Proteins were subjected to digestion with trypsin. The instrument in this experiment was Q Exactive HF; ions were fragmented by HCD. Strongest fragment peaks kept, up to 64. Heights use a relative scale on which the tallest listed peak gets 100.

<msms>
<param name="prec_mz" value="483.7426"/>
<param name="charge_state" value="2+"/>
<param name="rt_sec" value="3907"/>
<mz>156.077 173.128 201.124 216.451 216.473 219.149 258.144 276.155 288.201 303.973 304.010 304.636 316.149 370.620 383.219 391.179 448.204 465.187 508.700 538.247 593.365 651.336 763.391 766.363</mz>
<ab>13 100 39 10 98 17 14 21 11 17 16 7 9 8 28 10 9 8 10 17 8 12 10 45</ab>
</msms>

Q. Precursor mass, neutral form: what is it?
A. 965.471 Da, found by subtracting 1.00728 from the m/z and multiplying the difference by 2.

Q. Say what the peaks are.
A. y2 +EK (276.16); y3 +D (391.18); y4 +F (538.25); y5 +I (651.34); y6 +D (766.36); b2 +SL (201.12); b3 +D (316.15); y2-H2O (258.14); a2 (173.13)

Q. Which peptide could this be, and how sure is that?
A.
1. SLDIFDEK, 0.99